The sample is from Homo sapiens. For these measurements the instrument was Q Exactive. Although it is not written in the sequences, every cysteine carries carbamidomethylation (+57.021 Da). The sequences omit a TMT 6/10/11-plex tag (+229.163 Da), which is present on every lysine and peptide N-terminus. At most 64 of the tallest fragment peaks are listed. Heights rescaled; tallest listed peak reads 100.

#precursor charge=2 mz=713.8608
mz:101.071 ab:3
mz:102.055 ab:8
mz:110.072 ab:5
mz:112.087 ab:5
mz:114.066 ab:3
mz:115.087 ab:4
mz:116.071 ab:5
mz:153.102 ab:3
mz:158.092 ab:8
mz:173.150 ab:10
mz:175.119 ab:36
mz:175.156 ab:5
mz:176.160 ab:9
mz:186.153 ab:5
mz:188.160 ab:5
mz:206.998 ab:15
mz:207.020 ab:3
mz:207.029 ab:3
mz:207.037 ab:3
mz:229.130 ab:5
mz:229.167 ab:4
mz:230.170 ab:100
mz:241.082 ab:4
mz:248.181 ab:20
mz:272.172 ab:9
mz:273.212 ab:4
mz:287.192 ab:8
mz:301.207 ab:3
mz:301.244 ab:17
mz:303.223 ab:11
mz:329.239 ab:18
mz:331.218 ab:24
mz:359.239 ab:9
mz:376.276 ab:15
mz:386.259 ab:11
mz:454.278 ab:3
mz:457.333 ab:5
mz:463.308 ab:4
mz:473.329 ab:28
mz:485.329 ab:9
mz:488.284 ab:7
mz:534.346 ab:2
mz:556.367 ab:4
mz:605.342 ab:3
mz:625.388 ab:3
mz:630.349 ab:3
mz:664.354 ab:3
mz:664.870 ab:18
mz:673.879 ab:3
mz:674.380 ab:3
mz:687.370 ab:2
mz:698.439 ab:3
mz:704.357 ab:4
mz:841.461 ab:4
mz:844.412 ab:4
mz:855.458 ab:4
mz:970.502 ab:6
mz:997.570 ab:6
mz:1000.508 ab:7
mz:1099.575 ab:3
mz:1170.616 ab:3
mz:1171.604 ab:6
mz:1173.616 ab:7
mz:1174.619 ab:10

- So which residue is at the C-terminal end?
  That is arginine (R).

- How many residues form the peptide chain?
  11 residues in total.

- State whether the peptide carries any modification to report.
  Modified: yes (phosphorylation on S5).

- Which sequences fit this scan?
  VGVAS(ph)SEELAR [95%]; else VGVASS(ph)EELAR [5%]

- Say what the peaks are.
  102.055 (immonium E); 112.087 (immonium R-NH3); 158.092 (y1-NH3); 175.119 (y1); 229.130 (y2-NH3); 230.170 (cleaved tag); 301.244 (a1); 329.239 (b1); 359.239 (y3); 386.259 (b2); 457.333 (a3); 485.329 (b3); 488.284 (y4); 556.367 (b4); 625.388 (b5-H3PO4); 664.870 (precursor-H3PO4²⁺); 704.357 (y6); 841.461 (b7-H3PO4); 844.412 (y8-H3PO4); 970.502 (b8-H3PO4); 1000.508 (y10-H3PO4)

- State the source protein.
  Synaptosomal-associated protein 29 (SNAP29, O95721), residues 73 to 83.

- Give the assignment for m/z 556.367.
  The m/z 556.367 peak is b4, meaning the first 4 residues (VGVA), charge 1+.

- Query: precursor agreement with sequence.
  Referenced to the computed m/z of 713.8607, the error is +0.2 ppm.